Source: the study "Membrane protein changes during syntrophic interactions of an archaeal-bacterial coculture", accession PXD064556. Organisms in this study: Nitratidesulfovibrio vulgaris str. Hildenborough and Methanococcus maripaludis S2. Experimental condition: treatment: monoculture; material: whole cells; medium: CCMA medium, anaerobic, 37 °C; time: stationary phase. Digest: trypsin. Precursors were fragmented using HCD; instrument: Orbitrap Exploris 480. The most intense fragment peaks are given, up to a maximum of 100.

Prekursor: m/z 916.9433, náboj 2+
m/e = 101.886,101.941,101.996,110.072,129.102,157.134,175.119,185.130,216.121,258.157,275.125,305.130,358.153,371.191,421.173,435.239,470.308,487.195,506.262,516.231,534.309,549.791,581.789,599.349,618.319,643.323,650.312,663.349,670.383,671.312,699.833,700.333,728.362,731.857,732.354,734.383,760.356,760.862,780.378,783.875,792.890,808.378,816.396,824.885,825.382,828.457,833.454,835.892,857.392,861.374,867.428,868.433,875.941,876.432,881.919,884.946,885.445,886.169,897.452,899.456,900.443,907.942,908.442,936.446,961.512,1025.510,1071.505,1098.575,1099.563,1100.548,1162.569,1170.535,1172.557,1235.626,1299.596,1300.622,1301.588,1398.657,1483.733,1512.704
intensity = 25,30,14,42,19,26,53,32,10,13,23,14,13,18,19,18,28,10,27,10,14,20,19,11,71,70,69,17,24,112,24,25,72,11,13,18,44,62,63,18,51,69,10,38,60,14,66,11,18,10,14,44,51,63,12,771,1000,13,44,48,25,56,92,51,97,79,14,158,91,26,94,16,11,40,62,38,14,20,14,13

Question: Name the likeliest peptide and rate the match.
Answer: AIEGYHHQYAEVIM[+15.9949]R - 0.99

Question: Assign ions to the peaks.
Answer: 110.072 = immonium H | 157.134 = a2 | 175.119 = y1 | 185.130 = b2 | 258.157 = y2-CH4SO | 305.130 = y2-NH3 | 358.153 = internal GYH | 371.191 = b4 | 435.239 = y3 | 470.308 = y4-CH4SO | 487.195 = internal EGYH | 534.309 = y4 | 549.791 = y9-CH4SO²⁺ | 581.789 = y9²⁺ | 599.349 = y5-CH4SO | 618.319 = y10-CH4SO²⁺ | 643.323 = a6 | 650.312 = y10²⁺ | 663.349 = y5 | 671.312 = b6 | 699.833 = b12²⁺ | 700.333 = b12²⁺ M+1 | 728.362 = y12-CH4SO²⁺ | 731.857 = y11²⁺ | 732.354 = y11²⁺ M+1 | 734.383 = y6 | 760.356 = y12²⁺ | 760.862 = y12²⁺ M+1 | 780.378 = a7 | 808.378 = b7 | 824.885 = y13²⁺ | 825.382 = y13²⁺ M+1 | 833.454 = y7-CH4SO | 884.946 = precursor-CH4SO²⁺ | 885.445 = precursor-CH4SO²⁺ M+1 | 897.452 = y7 | 907.942 = precursor-H2O²⁺ | 908.442 = precursor-NH3²⁺ | 936.446 = b8 | 961.512 = y8-CH4SO | 1025.510 = y8 | 1098.575 = y9-CH4SO | 1162.569 = y9 | 1170.535 = b10 | 1235.626 = y10-CH4SO | 1299.596 = b11 | 1398.657 = b12

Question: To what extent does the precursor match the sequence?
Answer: From the calculated m/z, 916.9411, an error of +2.5 ppm follows.